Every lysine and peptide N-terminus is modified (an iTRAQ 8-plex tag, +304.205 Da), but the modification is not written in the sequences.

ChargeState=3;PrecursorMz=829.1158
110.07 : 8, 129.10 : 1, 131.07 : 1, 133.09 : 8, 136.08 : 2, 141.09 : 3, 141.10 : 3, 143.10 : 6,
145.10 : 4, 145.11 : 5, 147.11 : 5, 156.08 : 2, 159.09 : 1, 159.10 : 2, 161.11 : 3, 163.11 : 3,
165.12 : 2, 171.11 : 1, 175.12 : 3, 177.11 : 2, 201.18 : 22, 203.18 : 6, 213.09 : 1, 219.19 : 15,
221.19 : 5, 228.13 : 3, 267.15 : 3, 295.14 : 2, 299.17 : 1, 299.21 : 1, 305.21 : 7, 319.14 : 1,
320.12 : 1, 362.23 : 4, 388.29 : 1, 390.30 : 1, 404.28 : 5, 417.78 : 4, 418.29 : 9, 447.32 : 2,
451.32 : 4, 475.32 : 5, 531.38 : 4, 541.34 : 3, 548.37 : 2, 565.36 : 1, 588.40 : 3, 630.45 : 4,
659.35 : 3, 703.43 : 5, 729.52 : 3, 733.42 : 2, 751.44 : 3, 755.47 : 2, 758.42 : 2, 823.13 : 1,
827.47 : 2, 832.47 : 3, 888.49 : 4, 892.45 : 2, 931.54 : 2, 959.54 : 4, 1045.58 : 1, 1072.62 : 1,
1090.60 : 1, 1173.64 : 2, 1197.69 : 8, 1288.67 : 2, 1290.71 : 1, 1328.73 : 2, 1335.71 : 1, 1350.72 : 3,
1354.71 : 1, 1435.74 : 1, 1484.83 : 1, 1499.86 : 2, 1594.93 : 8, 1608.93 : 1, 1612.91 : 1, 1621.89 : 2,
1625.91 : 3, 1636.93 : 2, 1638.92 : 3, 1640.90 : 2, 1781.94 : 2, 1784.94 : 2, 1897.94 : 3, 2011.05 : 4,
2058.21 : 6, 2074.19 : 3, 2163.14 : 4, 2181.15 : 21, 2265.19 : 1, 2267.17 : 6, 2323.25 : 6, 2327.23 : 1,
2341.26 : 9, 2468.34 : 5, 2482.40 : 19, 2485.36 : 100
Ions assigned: 305.21: cleaved tag, 362.23: b1, 417.78: y4^2+, 447.32: a2, 451.32: y1, 475.32: b2, 565.36: y2, 588.40: b3, 703.43: b4, 832.47: b5, 931.54: b6, 1045.58: b7, 1173.64: b8, 1197.69: y7, 1288.67: b9, 1435.74: b10, 1897.94: y13, 2011.05: y14, 2485.36: precursor
Candidate sequences:
* GLIDEVNQDFTN[Deamidated]RINK [0.85]
* other [0.15]
Mods: deamidation on N12
Elemental formula: C94[13C]14H177N29[15N]2O35
Error: -7.2 ppm
Matched intensity: 34%
Bond coverage: 13 of 15
Observed mass: 2484.326 Da

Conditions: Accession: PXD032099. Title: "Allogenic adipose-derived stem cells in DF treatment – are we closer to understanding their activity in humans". Sample origin: Homo sapiens. The sample: material: wound scraping; clinical group: neuropathic diabetic foot ulcer. Enzymatic digestion was performed using trypsin. Acquisition instrument: Q Exactive. Note that fragments of known charge are reported as if singly charged.